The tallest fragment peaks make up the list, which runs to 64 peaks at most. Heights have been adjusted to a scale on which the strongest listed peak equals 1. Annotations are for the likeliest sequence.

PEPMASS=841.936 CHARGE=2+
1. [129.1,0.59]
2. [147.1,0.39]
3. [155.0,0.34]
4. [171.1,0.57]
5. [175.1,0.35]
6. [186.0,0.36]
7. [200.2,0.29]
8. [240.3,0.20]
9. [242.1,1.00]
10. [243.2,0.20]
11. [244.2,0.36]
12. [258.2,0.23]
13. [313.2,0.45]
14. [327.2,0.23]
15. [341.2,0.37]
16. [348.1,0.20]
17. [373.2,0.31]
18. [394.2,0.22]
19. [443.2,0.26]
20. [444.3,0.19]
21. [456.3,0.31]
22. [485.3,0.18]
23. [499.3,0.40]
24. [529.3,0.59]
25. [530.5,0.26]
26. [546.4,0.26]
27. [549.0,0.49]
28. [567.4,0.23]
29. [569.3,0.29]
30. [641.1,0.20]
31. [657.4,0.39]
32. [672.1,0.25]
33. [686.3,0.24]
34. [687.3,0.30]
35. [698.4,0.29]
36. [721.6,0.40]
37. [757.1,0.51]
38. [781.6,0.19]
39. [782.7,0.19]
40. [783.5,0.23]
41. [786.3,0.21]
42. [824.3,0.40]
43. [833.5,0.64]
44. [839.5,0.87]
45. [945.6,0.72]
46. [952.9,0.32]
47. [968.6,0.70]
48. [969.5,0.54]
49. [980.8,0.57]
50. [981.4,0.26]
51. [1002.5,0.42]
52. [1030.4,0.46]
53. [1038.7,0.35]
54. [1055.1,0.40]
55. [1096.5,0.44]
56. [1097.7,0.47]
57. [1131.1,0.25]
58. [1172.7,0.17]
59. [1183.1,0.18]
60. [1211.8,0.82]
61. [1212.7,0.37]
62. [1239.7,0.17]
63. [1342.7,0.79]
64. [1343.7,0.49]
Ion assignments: 175.1 = y1+; 456.3 = y4+; 782.7 = y7+; 839.5 = y8+; 968.6 = y9+; 1096.5 = y10+; 549.0 = y10++; 1211.8 = y11+; 1342.7 = y12+; 672.1 = y12++; 721.6 = y13++; 757.1 = y14++; 171.1 = b2+; 242.1 = b3+; 341.2 = b4+; 698.4 = b7-NH3+; 687.3 = a7+; 569.3 = y5+ or b6-H2O+; 969.5 = y9+ M+1; 1212.7 = y11+ M+1; 1343.7 = y12+ M+1
ID: GIAVMDKEGNVLGHSR
Chance of being right: 0.99
Modified residues: none
Formula: C70H119N23O23S
Backbone bonds with an ion: 10 of 15
Taxon: Homo sapiens
Order not fixed by the main ion series: G1-I2, N10-L12, G13-S15

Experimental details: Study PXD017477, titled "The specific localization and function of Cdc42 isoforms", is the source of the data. The sample was obtained from Homo sapiens. The sample: strain: HEK; material: cell lysate; extract: GFP-Trap immunoprecipitation, on-bead trypsin/LysC digest; time: 2 days after transfection. The digestion used trypsin. Spectra were acquired by HCD fragmentation; the instrument was Orbitrap Fusion. Low-resolution MS/MS; allow 0.5 m/z on fragment masses.